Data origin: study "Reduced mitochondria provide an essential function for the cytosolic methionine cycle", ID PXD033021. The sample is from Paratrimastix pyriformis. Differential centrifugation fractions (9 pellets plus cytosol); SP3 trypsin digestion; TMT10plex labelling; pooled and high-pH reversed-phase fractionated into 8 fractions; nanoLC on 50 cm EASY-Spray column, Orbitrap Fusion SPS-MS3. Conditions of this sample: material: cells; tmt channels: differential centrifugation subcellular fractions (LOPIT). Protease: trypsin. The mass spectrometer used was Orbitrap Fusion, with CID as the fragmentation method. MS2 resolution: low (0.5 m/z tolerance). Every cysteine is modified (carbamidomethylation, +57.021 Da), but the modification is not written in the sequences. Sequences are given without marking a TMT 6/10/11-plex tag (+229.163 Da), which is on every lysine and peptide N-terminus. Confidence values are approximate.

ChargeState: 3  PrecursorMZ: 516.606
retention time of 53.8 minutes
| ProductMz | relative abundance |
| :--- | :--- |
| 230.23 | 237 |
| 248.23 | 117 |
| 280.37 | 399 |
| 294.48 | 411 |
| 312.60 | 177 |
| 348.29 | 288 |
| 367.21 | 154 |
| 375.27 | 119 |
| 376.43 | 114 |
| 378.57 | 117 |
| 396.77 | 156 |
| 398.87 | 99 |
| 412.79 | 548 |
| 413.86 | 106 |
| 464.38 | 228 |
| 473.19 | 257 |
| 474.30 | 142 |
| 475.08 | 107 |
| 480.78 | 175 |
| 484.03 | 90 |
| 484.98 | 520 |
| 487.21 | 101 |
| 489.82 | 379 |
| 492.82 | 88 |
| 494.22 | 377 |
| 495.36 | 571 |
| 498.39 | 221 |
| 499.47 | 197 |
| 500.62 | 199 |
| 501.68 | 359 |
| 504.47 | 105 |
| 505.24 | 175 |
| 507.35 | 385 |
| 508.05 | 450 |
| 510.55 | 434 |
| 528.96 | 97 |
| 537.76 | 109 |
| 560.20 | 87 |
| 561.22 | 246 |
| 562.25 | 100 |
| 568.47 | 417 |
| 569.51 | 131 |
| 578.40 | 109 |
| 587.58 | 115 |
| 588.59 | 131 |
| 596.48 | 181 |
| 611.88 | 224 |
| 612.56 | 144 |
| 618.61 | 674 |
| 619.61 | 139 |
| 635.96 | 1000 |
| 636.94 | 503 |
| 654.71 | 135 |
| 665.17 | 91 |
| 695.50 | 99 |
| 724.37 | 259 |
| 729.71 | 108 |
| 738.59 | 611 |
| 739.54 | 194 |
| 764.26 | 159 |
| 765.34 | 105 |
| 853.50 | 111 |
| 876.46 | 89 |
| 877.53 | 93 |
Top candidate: HQEAEYSVSLR
P(correct): 99%
Modifications: only the fixed ones
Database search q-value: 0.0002
Protein: E3 ubiquitin-protein ligase (PAPYR_3188, A0ABQ8UN07)
Location: 2115-2125
Neutral mass: 1546.796 Da
Order not shown by the fragments: S9-R11
Identified fragments:
248.23  b2²⁺
312.60  b3²⁺
348.29  b4²⁺
367.21  b1
375.27  y3
412.79  b5²⁺
494.22  b6²⁺
495.36  b2
510.55  precursor-H2O³⁺
537.76  b7²⁺
561.22  y5
562.25  y5+i
587.58  b8²⁺
724.37  y6
853.50  y7